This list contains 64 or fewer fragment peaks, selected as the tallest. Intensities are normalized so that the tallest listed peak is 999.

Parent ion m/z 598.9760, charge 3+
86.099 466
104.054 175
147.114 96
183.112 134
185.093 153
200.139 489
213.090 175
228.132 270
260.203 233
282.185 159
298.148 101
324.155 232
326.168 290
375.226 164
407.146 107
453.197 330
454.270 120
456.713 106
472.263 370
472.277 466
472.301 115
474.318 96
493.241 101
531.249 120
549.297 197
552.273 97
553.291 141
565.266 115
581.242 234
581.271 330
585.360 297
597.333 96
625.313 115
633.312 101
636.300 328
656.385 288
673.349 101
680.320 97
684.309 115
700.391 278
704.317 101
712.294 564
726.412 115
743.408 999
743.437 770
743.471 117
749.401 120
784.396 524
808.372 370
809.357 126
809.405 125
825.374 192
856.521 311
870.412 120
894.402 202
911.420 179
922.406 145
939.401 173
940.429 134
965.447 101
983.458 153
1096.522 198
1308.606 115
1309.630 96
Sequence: NLPPEEQMISALPDIK
Probability correct: 99%
Could also be: nothing close
Theoretical neutral mass: 1793.9233 Da
Cleavages seen: 10 of 15
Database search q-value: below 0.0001
Taxon: Homo sapiens
Annotation: 743.44 y7+; 712.29 int(PPEEQM); 784.40 y14++; 200.14 a2+; 472.28 y4+; 808.37 b7+; 453.20 int(PPEE); 856.52 y8+; 585.36 y5+; 326.17 int(LPD); 656.39 y6+; 228.13 b2+; 324.16 int(PPE); 549.30 y10-H2O++; 104.05 imm M; 375.23 y3+; 922.41 b8-NH3+; 454.27 y4-H2O+; 726.41 y7-NH3+; 680.32 b6+; 147.11 y1+

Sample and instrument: The sample was obtained from Homo sapiens. Tryptic digest of 4 µg cell lysate injected directly onto a 2 m, 100 µm i.d. monolithic silica C18 capillary column; 8 h gradient at 500 nL/min; TripleTOF 5600. Experimental condition: strain: 201B7 induced pluripotent stem cell line (passage 32); material: cell lysate tryptic digest. Protease: trypsin. The mass spectrometer used for acquisition was TripleTOF 5600.